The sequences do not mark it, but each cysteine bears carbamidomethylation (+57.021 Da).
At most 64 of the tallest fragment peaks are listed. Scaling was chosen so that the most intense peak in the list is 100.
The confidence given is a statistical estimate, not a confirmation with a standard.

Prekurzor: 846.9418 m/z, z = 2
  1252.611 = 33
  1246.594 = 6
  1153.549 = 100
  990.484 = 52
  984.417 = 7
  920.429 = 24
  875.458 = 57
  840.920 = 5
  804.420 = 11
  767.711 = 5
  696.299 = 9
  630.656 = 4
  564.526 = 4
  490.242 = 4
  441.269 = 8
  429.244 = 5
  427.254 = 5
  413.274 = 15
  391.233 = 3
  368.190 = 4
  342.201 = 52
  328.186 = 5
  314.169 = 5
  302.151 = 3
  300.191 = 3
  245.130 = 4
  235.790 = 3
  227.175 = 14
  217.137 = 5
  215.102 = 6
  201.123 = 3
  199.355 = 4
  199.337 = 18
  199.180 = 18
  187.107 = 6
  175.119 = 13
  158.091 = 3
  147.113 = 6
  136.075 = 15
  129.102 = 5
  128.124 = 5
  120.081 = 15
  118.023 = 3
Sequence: IIDVVYN[Deamidated]ASSNELVR
Reliability: confident, 99%
PTMs: deamidation on N7 | Theoretical neutral mass: 1691.8730 Da | Error: -2.3 ppm | Matched intensity: 73% | Backbone bonds with an ion: 8 of 14 | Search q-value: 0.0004 | Protein: 40S ribosomal protein S8 (A0A5K4FBY9) | Organism: Schistosoma mansoni | Measured neutral mass: 1691.869 Da
Peak annotations: 136.075 -> imm(Y), 158.091 -> y1-NH3, 175.119 -> y1, 187.107 -> int(DV-CO), 199.180 -> a2, 215.102 -> int(DV), 227.175 -> b2, 314.169 -> int(DVV), 328.186 -> int(IDV), 342.201 -> b3, 413.274 -> a4, 427.254 -> int(IDVV), 441.269 -> b4, 804.420 -> y7, 875.458 -> y8, 990.484 -> y9, 1153.549 -> y10, 1252.611 -> y11

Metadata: Derived from Schistosoma mansoni. Conditions of this sample: material: esophageal fragment of adult worm; time: adult, 45 days after mouse infection. Proteolysis: trypsin. The measurements were made on Q Exactive HF.